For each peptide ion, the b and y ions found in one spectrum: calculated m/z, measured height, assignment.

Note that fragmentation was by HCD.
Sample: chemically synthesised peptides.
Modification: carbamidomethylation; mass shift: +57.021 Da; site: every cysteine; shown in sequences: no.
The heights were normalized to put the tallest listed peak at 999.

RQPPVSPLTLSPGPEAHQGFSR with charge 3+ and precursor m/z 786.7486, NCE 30
591.786=999 "y11++"
1182.565=699 "y11"
1176.674=324 "b11"
665.373=285 "b6"
488.782=239 "b9++"
635.302=229 "y12++"
514.749=183 "y9++"
976.557=155 "b9"
1085.512=153 "y10"
1269.597=147 "y12"
875.510=136 "b8"
588.840=130 "b11++"
543.260=127 "y10++"
1028.491=121 "y9"
578.341=97 "b5"
1089.641=97 "b10"
731.358=86 "y6"
594.299=78 "y5"
285.167=73 "b2"
802.395=72 "y7"
466.241=64 "y4"
381.716=57 "b7++"
438.259=48 "b8++"
545.324=36 "b10++"
1330.748=31 "b13"
382.220=27 "b3"
1382.681=26 "y13"
742.368=25 "y14++"
366.183=24 "y6++"
691.844=24 "y13++"
882.973=23 "b17++"
401.701=22 "y7++"
931.438=22 "y8"
175.119=21 "y1"
262.151=21 "y2"
947.003=19 "b18++"
1037.539=16 "y20++"
637.367=15 "b12++"
333.190=14 "b6++"
409.219=14 "y3"
1483.729=14 "y14"
975.513=5 "b19++"

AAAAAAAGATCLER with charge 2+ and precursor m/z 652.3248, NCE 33
806.383=999 "y7"
175.119=992 "y1"
304.162=980 "y2"
877.420=939 "y8"
214.119=884 "b3"
285.156=749 "b4"
356.193=737 "b5"
948.457=714 "y9"
427.230=423 "b6"
143.081=398 "b2"
1019.494=378 "y10"
749.361=232 "y6"
678.324=218 "y5"
1000.488=174 "b12"
1090.531=166 "y11"
498.267=128 "b7"
1129.531=120 "b13"
626.326=64 "b9"
727.373=63 "b10"

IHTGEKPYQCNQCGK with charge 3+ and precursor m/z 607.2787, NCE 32
785.343=999 "y13++"
251.150=814 "b2"
1154.472=287 "y9"
734.819=218 "y12++"
607.785=208 "b10++"
766.297=148 "y6"
364.165=140 "y3"
641.787=122 "y10++"
204.134=108 "y2"
352.198=94 "b3"
894.356=90 "y7"
577.740=79 "y9++"
606.266=71 "y5"
147.113=69 "y1"
853.872=63 "y14++"
1057.419=47 "y8"
837.362=28 "b14++"
666.357=25 "b6"
538.262=25 "b5"
492.223=25 "y4"
706.308=24 "y11++"
664.806=23 "b11++"
728.836=18 "b12++"